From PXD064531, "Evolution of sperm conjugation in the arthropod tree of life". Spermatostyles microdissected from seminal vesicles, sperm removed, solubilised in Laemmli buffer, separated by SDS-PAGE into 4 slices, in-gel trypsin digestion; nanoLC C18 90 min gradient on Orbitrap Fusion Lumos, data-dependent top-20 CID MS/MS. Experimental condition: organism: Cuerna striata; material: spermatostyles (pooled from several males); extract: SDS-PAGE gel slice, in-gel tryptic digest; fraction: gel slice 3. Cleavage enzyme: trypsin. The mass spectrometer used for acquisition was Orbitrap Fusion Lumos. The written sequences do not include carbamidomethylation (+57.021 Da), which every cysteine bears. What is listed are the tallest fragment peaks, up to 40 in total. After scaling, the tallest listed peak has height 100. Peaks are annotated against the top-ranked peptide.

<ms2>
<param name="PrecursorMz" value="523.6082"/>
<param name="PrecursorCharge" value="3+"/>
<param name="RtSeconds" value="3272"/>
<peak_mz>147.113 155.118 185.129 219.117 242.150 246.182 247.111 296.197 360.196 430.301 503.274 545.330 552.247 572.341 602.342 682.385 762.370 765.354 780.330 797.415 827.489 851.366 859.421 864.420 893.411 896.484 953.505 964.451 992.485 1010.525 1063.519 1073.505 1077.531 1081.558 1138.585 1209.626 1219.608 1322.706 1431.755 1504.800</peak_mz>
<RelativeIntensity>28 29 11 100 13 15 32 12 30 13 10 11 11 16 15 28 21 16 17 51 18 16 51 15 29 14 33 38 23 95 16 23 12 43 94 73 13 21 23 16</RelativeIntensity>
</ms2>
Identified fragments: 147.11 [y1 +K], 246.18 [y2 +V], 430.30 [y4 +AL], 545.33 [y5 +D], 682.39 [y6 +H], 797.42 [y7 +D], 896.48 [y8 +V], 953.51 [y9 +G], 1010.53 [y10 +G], 1081.56 [y11 +A], 1138.59 [y12 +G], 1209.63 [y13 +A], 1322.71 [y14 +L], 247.11 [b2 +M[+15.9949]V], 360.20 [b3 +L], 296.20 [b3-CH4SO], 219.12 [a2], 185.13 [internal LA], 242.15 [internal LAG]
Call: M[+15.9949]VLAGAGGVDHDALVK, 99%
Molecular formula: C67H113N19O22S
Precursor mass error: -0.0 ppm
Bond coverage: 13 of 15
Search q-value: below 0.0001
Source protein: Mitochondrial-processing peptidase subunit beta (g.26414, A0A1B6GLP2)
Location: 224-239
Neutral mass: 1567.803 Da
Residues the ladder does not order: M1-V2, A13-L14